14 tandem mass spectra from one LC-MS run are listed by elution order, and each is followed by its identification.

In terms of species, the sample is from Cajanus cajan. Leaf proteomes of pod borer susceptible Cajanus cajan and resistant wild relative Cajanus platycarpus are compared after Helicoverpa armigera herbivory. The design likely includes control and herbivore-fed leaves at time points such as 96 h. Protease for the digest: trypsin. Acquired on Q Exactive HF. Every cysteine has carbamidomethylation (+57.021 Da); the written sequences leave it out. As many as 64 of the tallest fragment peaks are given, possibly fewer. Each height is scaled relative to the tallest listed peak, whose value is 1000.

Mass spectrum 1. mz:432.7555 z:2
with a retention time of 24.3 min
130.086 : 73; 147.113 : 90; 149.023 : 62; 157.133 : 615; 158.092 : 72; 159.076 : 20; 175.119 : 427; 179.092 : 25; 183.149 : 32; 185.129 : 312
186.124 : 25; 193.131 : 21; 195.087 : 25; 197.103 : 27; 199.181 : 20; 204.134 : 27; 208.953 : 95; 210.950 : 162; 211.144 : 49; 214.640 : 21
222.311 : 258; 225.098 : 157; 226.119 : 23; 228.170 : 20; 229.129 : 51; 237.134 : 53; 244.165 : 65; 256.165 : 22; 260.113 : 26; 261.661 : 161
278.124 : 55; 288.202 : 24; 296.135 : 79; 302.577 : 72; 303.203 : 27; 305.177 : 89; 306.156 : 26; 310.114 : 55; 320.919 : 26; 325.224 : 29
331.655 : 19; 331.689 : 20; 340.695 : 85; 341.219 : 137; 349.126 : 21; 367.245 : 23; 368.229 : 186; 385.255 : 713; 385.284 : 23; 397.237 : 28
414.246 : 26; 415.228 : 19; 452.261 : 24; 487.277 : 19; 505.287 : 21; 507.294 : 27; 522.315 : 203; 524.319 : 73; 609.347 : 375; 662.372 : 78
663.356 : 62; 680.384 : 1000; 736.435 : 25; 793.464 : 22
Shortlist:
* ALASHPLR | 99%
Modified residues: none
Monoisotopic mass: 863.4977 Da
Share of listed intensity explained: 74%
Bond coverage: 7 of 7
Source protein: 4-hydroxy-4-methyl-2-oxoglutarate aldolase (KK1_029835, A0A151S0X6)
Position in protein: 117-124
Residues the ladder does not order: none
Fragment matches: a2 at 157.13, y1-NH3 at 158.09, internal AS at 159.08, y1 at 175.12, internal PL-CO at 183.15, b2 at 185.13, internal SH-CO at 197.10, internal PL at 211.14, internal SH at 225.10, a3 at 228.17, b3 at 256.17, y4^2 at 261.66, internal ASH-H2O at 278.12, y2 at 288.20, internal ASH at 296.14, y5^2 at 305.18, y6-H2O^2 at 331.69, y6^2 at 340.70, y3-H2O at 367.25, y3-NH3 at 368.23, y3 at 385.26, y7^2 at 397.24, y4-NH3 at 505.29, y4 at 522.32, y5 at 609.35, y6-H2O at 662.37, y6-NH3 at 663.36, y6 at 680.38, y7 at 793.46

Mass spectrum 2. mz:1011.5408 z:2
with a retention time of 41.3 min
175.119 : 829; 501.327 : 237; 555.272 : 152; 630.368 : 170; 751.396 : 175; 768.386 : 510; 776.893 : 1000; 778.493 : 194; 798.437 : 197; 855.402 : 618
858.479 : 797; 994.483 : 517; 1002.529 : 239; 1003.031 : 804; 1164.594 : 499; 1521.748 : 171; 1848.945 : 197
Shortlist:
* LIKDQNLHSDVEEGIRR | 90%
Modified residues: none
Monoisotopic mass: 2021.0654 Da
Share of listed intensity explained: 72%
Bond coverage: 5 of 16
Source protein: 2-oxoglutarate dehydrogenase, mitochondrial (KK1_027441, A0A151S7H9)
Position in protein: 799-815
Residues the ladder does not order: L1-D4, Q5-D10, V11-E12, G14-R16
Fragment matches: y1 at 175.12, y4 at 501.33, y5 at 630.37, y13-NH3^2 at 768.39, y13^2 at 776.89, y7 at 858.48, precursor-H2O^2 at 1002.53, precursor-NH3^2 at 1003.03, b10 at 1164.59, b13 at 1521.75

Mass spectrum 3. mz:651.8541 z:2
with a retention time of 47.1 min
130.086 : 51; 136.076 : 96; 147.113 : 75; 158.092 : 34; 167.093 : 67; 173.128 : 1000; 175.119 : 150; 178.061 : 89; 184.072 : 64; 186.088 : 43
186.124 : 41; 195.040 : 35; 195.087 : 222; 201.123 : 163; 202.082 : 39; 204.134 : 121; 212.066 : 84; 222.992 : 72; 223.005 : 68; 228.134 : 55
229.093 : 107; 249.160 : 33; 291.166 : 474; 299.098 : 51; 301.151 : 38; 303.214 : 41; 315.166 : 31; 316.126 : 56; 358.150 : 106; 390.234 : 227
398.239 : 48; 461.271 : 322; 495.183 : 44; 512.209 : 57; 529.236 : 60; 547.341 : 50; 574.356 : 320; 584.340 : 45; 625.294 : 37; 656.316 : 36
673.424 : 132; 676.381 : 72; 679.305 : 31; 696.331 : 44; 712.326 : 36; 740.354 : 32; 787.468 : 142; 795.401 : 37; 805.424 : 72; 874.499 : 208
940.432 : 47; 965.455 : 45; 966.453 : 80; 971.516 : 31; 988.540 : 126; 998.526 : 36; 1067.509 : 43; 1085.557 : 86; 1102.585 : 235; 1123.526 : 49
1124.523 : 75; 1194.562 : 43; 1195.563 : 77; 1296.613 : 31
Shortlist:
* SINNSNVLAVSGK | 99%
Modified residues: none
Monoisotopic mass: 1301.6939 Da
Share of listed intensity explained: 64%
Bond coverage: 11 of 12
Source protein: DNA-damage-repair/toleration protein DRT102 family (KK1_011097, A0A151TXM0)
Position in protein: 106-118
Residues the ladder does not order: S1-I2
Fragment matches: y1-NH3 at 130.09, y1 at 147.11, a2 at 173.13, internal NS-H2O at 184.07, y2-H2O at 186.12, b2 at 201.12, internal NS at 202.08, y2 at 204.13, internal IN at 228.13, internal NN at 229.09, y3 at 291.17, internal SNV at 301.15, b3 at 315.17, internal NNS at 316.13, y4 at 390.23, internal NVLA at 398.24, y5 at 461.27, y6 at 574.36, y7 at 673.42, b7-NH3 at 712.33, y8 at 787.47, y9 at 874.50, y10-NH3 at 971.52, y10 at 988.54, y11-NH3 at 1085.56, y11 at 1102.59
Probable co-eluting peptide: GHYLNATAGTCEEMIKR, charge 3, m/z 650.98; its peaks: y1 at 175.12, b2 at 195.09, y2 at 303.21, b3 at 358.15, y4 at 547.34, b6 at 656.32, y5 at 676.38, y6 at 805.42, y7 at 965.46, y9 at 1123.53, y10 at 1194.56

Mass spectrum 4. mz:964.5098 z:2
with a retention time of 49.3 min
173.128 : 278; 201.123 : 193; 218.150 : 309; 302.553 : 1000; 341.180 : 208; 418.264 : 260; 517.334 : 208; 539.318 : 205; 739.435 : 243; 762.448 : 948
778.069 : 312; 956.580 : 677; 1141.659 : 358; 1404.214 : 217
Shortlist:
* SLENNTQGQPDKVVSLAK | 90%
Modified residues: none
Monoisotopic mass: 1927.0011 Da
Share of listed intensity explained: 50%
Bond coverage: 6 of 17
Source protein: Malic enzyme (KK1_021310, A0A151UCK1)
Position in protein: 82-99
Residues the ladder does not order: S1-L2, E3-Q7, G8-Q9, P10-V13, S15-L16, A17-K18
Fragment matches: a2 at 173.13, b2 at 201.12, y2 at 218.15, internal PDK at 341.18, y4 at 418.26, y5 at 517.33, internal PDKVV at 539.32, y9 at 956.58, y11 at 1141.66

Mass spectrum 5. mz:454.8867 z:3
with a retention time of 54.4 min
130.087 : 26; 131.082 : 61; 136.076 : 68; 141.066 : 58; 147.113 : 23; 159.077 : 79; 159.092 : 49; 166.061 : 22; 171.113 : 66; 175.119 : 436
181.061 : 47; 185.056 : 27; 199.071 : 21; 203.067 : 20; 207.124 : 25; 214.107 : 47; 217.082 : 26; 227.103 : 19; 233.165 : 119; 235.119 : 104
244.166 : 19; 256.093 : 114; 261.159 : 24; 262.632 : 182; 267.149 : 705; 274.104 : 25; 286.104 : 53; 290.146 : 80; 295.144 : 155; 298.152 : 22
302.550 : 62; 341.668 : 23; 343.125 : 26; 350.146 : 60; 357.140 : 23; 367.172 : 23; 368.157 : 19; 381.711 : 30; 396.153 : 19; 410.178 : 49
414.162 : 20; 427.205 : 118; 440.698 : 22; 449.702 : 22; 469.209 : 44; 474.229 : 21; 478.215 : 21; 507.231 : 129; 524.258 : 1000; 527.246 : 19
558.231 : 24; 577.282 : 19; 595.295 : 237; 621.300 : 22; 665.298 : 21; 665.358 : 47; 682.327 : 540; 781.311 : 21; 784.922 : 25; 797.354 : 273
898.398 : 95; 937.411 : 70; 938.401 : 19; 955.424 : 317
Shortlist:
* FFLGTDSAPHDR | 99%
Modified residues: none
Monoisotopic mass: 1361.6364 Da
Share of listed intensity explained: 88%
Bond coverage: 10 of 11
Source protein: Dihydroorotase, mitochondrial (KK1_033946, A0A151RPT5)
Position in protein: 246-257
Residues the ladder does not order: none
Fragment matches: internal GT-CO at 131.08, internal GT-H2O at 141.07, internal GT at 159.08, internal LG at 171.11, y1 at 175.12, internal DS-H2O at 185.06, internal TD-H2O at 199.07, internal DS at 203.07, internal PH-CO at 207.12, y3^2 at 214.11, internal TD at 217.08, internal FL-CO at 233.17, internal PH at 235.12, internal GTD-H2O at 256.09, internal FL at 261.16, y4^2 at 262.63, a2 at 267.15, internal GTD at 274.10, y2 at 290.15, b2 at 295.14, y5^2 at 298.15, y6^2 at 341.67, internal PHD at 350.15, y3-NH3 at 410.18, y3 at 427.21, y8-H2O^2 at 440.70, y8^2 at 449.70, y9-H2O^2 at 469.21, y9^2 at 478.22, y4-NH3 at 507.23, y4 at 524.26, y5-H2O at 577.28, y5 at 595.30, y6-NH3 at 665.30, y6 at 682.33, y7 at 797.35, y8 at 898.40, y9-H2O at 937.41, y9-NH3 at 938.40, y9 at 955.42

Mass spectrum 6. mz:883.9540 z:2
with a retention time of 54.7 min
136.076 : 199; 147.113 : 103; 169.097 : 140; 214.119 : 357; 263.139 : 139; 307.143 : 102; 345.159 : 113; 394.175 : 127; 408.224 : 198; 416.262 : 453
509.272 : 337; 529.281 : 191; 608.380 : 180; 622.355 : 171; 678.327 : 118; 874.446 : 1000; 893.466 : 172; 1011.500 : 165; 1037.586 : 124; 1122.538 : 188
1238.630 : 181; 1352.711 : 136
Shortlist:
* AAAMALVQHPVVNASCK | 99%
Modified residues: only the fixed ones
Monoisotopic mass: 1765.8967 Da
Share of listed intensity explained: 58%
Bond coverage: 9 of 16
Source protein: Dihydrolipoamide acetyltransferase component of pyruvate dehydrogenase complex (KK1_008291, A0A151TPZ6)
Position in protein: 267-283
Residues the ladder does not order: A5-L6, V7-Q8, P10-V11, V12-A14
Fragment matches: y1 at 147.11, b3 at 214.12, y2 at 307.14, b4 at 345.16, y3 at 394.18, b6 at 529.28, y6 at 678.33, y8 at 874.45, b9 at 893.47, y9 at 1011.50, y10-NH3 at 1122.54, y11 at 1238.63

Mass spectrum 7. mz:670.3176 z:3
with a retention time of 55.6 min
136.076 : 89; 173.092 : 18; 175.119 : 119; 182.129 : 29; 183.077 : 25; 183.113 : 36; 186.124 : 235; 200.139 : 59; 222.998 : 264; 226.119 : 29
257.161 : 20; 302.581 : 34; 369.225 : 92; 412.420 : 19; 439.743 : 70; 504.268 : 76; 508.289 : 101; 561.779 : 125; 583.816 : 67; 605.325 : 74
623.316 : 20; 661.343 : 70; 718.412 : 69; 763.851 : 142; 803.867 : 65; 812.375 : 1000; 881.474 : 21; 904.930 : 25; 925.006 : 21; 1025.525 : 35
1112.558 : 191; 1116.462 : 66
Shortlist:
* EAGKPGMTDDEVRDFVSR | 99%
Modified residues: none
Monoisotopic mass: 2007.9320 Da
Share of listed intensity explained: 62%
Bond coverage: 9 of 17
Source protein: D-glycerate 3-kinase, chloroplastic (KK1_013745, A0A151SU64)
Position in protein: 372-389
Residues the ladder does not order: E1-A2, G3-K4, G6-D9, V12-R13, F15-S17
Fragment matches: a2 at 173.09, y1 at 175.12, b2-H2O at 183.08, internal GK at 186.12, internal AGK at 257.16, y7^2 at 439.74, y8^2 at 504.27, y4 at 508.29, y9^2 at 561.78, y5 at 623.32, y13^2 at 763.85, y14-NH3^2 at 803.87, y14^2 at 812.38, y16^2 at 904.93
Probable co-eluting peptide: QVSGSYITLSER, charge 2, m/z 670.35; its peaks: y5 at 605.33, y6 at 718.41, y7 at 881.47, y9 at 1025.53, y10 at 1112.56

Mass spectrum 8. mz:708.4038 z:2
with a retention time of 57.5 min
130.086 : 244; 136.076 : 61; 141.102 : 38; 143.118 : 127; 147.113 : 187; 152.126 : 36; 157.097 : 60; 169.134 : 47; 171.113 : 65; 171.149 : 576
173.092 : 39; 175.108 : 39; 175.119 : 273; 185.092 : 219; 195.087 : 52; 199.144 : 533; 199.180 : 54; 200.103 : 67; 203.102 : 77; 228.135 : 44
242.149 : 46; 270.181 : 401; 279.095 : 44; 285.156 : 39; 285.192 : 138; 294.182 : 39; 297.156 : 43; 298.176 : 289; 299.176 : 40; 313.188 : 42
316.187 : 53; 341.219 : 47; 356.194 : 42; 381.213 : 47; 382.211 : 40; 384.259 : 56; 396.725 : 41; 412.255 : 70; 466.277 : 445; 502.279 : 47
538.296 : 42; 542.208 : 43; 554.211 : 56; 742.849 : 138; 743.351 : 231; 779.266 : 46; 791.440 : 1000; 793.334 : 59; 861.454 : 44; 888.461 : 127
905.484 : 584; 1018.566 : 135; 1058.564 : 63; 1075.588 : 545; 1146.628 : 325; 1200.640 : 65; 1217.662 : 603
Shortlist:
* VVAAGLNPIDYKR | 99%
Modified residues: none
Monoisotopic mass: 1414.7932 Da
Share of listed intensity explained: 71%
Bond coverage: 8 of 12
Source protein: Enoyl reductase (ER) domain-containing protein (KK1_044121, A0A151QX29)
Position in protein: 47-59
Residues the ladder does not order: P8-D10, Y11-K12
Fragment matches: imm. Y at 136.08, internal VA-CO at 143.12, internal VA at 171.11, a2 at 171.15, y1 at 175.12, b2 at 199.14, internal AAG at 200.10, internal LN at 228.14, internal VAA at 242.15, b3 at 270.18, internal DY at 279.10, internal GLN at 285.16, internal AAGL at 313.19, b4 at 341.22, internal AGLN at 356.19, internal GLNP at 382.21, y3 at 466.28, y9^2 at 538.30, y6 at 791.44, y7-NH3 at 888.46, y7 at 905.48, y8 at 1018.57, y9-NH3 at 1058.56, y9 at 1075.59, y10 at 1146.63, y11-NH3 at 1200.64, y11 at 1217.66

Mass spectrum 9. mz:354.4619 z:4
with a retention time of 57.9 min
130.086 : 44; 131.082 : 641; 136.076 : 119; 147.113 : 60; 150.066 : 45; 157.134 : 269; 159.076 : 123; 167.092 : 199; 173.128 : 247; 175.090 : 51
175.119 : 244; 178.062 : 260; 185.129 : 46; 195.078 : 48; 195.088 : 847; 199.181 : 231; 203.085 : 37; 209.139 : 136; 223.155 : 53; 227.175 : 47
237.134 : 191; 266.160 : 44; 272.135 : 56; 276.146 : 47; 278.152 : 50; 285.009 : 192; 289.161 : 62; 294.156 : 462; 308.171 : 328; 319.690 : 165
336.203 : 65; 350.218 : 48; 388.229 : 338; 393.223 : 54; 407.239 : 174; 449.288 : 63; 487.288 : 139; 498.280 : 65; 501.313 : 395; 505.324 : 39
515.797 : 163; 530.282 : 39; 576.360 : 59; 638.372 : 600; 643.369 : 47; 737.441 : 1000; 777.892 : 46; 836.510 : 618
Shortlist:
* SAIIGHVVHLVNR | 99%
Modified residues: none
Monoisotopic mass: 1413.8205 Da
Share of listed intensity explained: 83%
Bond coverage: 10 of 12
Source protein: Protein kinase domain-containing protein (KK1_024565, A0A151SFE9)
Position in protein: 324-336
Residues the ladder does not order: S1-A2
Fragment matches: a2 at 131.08, internal AI-CO at 157.13, b2 at 159.08, internal GH-CO at 167.09, y1 at 175.12, internal AI at 185.13, internal GH at 195.09, internal II-CO at 199.18, internal HV-CO at 209.14, internal II at 227.18, internal HV at 237.13, y2-NH3 at 272.14, y2 at 289.16, internal GHV at 294.16, internal IGH at 308.17, y5^2 at 319.69, internal HVV at 336.20, internal VHL at 350.22, y3 at 388.23, internal GHVV at 393.22, internal IGHV at 407.24, internal VVHL at 449.29, y8^2 at 487.29, y4 at 501.31, y9^2 at 515.80, y5 at 638.37, y6 at 737.44, y7 at 836.51

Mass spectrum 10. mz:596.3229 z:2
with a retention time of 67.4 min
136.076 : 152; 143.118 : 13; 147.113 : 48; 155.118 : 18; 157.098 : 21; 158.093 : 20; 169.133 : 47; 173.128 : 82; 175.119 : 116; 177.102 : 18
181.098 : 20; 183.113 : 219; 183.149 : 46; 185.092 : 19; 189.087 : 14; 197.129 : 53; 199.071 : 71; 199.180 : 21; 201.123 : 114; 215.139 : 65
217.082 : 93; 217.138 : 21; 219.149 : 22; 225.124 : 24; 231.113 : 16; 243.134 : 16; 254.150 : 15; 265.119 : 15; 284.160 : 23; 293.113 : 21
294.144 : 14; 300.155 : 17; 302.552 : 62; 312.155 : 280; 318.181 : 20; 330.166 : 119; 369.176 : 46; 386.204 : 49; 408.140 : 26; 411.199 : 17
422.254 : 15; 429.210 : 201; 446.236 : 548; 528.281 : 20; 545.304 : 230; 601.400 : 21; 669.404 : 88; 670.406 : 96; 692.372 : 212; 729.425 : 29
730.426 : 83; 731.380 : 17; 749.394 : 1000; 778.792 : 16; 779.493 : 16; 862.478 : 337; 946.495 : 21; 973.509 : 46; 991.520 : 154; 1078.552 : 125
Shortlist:
* LSELGFVPSSR | 99%
Modified residues: none
Monoisotopic mass: 1190.6295 Da
Share of listed intensity explained: 81%
Bond coverage: 8 of 10
Source protein: L-ascorbate peroxidase (KK1_021947, A0A151TMV3)
Position in protein: 240-250
Residues the ladder does not order: P8-S10
Fragment matches: internal PS-CO at 157.10, y1-NH3 at 158.09, internal VP-CO at 169.13, a2 at 173.13, y1 at 175.12, b2-H2O at 183.11, internal PS at 185.09, internal SE-CO at 189.09, internal VP at 197.13, internal SE-H2O at 199.07, b2 at 201.12, internal EL-CO at 215.14, internal SE at 217.08, internal EL-H2O at 225.12, internal EL at 243.13, internal VPS at 284.16, internal ELG at 300.16, b3-H2O at 312.16, internal LGF at 318.18, b3 at 330.17, y4-NH3 at 429.21, y4 at 446.24, y5-NH3 at 528.28, y5 at 545.30, y6 at 692.37, y7-H2O at 731.38, y7 at 749.39, y8 at 862.48, y9-H2O at 973.51, y9 at 991.52, y10 at 1078.55

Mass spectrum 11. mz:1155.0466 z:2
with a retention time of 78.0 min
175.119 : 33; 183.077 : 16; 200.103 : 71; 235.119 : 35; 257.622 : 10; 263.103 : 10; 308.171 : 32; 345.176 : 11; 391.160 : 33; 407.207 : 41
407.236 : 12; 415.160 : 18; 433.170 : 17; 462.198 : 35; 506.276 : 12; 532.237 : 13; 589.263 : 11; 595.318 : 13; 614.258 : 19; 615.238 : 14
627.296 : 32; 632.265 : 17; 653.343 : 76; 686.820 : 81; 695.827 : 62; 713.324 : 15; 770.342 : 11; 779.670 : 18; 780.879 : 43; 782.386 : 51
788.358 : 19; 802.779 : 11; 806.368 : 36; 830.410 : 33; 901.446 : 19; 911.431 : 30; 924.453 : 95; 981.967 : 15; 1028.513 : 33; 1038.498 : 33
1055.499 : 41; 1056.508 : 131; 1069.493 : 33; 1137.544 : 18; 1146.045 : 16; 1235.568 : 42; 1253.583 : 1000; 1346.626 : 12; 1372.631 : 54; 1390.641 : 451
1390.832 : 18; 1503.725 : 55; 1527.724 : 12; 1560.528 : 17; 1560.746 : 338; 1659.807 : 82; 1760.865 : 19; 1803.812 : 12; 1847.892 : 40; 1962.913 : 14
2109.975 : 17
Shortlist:
* AQFDSTVGIHPSSAEEFVTMR | 99%
Modified residues: none
Monoisotopic mass: 2308.0794 Da
Share of listed intensity explained: 93%
Bond coverage: 16 of 20
Source protein: Glutathione reductase (KK1_027338, A0A151S7T2)
Position in protein: 462-482
Residues the ladder does not order: A1-Q2, P11-S12, S13-A14, T19-M20
Fragment matches: y1 at 175.12, b2-NH3 at 183.08, b2 at 200.10, internal HP at 235.12, internal FD at 263.10, internal GIH at 308.17, internal STVG at 345.18, internal QFD at 391.16, y3 at 407.21, b4 at 462.20, y4 at 506.28, y11^2 at 627.30, b6-H2O at 632.27, y5 at 653.34, y12-H2O^2 at 686.82, y12^2 at 695.83, y14^2 at 780.88, y6 at 782.39, b8-H2O at 788.36, b8 at 806.37, y15^2 at 830.41, b9-H2O at 901.45, y7 at 911.43, y17^2 at 924.45, y18^2 at 981.97, a10 at 1028.51, b10-H2O at 1038.50, y19^2 at 1055.50, b10 at 1056.51, y9 at 1069.49, precursor-H2O^2 at 1146.05, y11-H2O at 1235.57, y11 at 1253.58, y12-H2O at 1372.63, y12 at 1390.64, y13 at 1503.73, b15 at 1527.72, y14 at 1560.75, y15 at 1659.81, y16 at 1760.87, b17 at 1803.81, y17 at 1847.89, y18 at 1962.91, y19 at 2109.98

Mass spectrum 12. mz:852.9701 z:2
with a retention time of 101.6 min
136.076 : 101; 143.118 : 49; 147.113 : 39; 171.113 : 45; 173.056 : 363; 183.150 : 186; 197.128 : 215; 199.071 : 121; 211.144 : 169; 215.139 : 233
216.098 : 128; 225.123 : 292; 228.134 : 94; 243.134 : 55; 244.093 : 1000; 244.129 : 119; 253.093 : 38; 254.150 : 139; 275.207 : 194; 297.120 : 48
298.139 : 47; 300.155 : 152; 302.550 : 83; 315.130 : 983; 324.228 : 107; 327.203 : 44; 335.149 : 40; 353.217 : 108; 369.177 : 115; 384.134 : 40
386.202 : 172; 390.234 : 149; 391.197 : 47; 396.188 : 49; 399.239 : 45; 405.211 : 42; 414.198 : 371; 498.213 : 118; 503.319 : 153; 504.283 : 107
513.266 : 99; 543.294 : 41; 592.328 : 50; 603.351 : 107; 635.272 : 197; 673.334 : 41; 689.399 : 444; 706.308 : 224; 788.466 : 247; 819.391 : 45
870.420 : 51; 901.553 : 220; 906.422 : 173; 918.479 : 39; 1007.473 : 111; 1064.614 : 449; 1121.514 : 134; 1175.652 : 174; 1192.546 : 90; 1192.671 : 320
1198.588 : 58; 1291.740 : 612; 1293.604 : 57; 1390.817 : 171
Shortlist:
* DGAAVVQYLVWLDKK | 99%
Modified residues: none
Monoisotopic mass: 1703.9247 Da
Share of listed intensity explained: 66%
Bond coverage: 13 of 14
Source protein: Xaa-Pro aminopeptidase (KK1_013029, A0A151TI69)
Position in protein: 337-351
Residues the ladder does not order: D1-G2
Fragment matches: imm. Y at 136.08, internal AV-CO at 143.12, y1 at 147.11, internal AV at 171.11, b2 at 173.06, a3 at 216.10, internal VQ at 228.13, b3 at 244.09, internal DK at 244.13, y2 at 275.21, b4-H2O at 297.12, b4 at 315.13, internal VVQ at 327.20, a5 at 386.20, y3 at 390.23, internal VQY at 391.20, b5-H2O at 396.19, internal LVW at 399.24, internal QYL at 405.21, b5 at 414.20, y4 at 503.32, internal VQYL at 504.28, b6 at 513.27, internal WLDK at 543.29, y5 at 689.40, y6 at 788.47, y7 at 901.55, y8 at 1064.61, y9-NH3 at 1175.65, y9 at 1192.67, y10 at 1291.74, y11 at 1390.82

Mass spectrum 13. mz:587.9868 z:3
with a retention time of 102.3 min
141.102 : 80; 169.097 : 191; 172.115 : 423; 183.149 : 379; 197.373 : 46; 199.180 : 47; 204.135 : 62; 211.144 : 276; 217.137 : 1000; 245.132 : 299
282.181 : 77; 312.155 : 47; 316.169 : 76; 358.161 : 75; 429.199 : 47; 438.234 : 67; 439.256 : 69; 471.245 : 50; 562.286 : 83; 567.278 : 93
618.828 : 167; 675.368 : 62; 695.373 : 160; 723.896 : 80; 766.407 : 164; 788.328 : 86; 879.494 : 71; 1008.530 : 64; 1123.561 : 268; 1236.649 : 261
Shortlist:
* MIAPIIDELAKEYAGK | 99%
Modified residues: none
Monoisotopic mass: 1760.9383 Da
Share of listed intensity explained: 87%
Bond coverage: 12 of 15
Source protein: Thioredoxin domain-containing protein (KK1_004793, A0A151TYS0)
Position in protein: 112-127
Residues the ladder does not order: M1-I2, Y13-A14, G15-K16
Fragment matches: internal AP-CO at 141.10, internal AP at 169.10, internal PI-CO at 183.15, y2 at 204.14, internal PI at 211.14, a2 at 217.14, b2 at 245.13, internal IAP at 282.18, b3 at 316.17, internal IDE at 358.16, internal DELA at 429.20, y4 at 438.23, internal PIID at 439.26, internal IIDE at 471.25, y10^2 at 562.29, y5 at 567.28, y11^2 at 618.83, y12^2 at 675.37, y6 at 695.37, y13^2 at 723.90, y7 at 766.41, y8 at 879.49, y9 at 1008.53, y10 at 1123.56, y11 at 1236.65

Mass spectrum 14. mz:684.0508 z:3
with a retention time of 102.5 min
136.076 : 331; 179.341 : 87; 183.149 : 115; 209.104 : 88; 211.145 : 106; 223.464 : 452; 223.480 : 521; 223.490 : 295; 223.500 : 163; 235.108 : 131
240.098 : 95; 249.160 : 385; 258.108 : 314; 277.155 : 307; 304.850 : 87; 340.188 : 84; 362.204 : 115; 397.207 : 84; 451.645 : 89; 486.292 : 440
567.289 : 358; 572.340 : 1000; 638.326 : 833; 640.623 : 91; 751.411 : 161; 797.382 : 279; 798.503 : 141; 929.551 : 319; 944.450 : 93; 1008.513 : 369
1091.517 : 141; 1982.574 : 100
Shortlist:
* HAGSTLAIQEIMILPIGASK | 90%
Modified residues: none
Monoisotopic mass: 2049.1292 Da
Share of listed intensity explained: 49%
Bond coverage: 9 of 19
Source protein: phosphopyruvate hydratase (KK1_006149, A0A151U2G1)
Position in protein: 204-223
Residues the ladder does not order: H1-A2, G3-L6, Q9-E10, P15-I16, G17-K20
Fragment matches: internal LP-CO at 183.15, b2 at 209.10, internal LP at 211.15, internal QE-H2O at 240.10, internal QE at 258.11, y4 at 362.20, b6 at 567.29, y6 at 572.34, b7 at 638.33, b8 at 751.41, y8 at 798.50, y9 at 929.55, b10 at 1008.51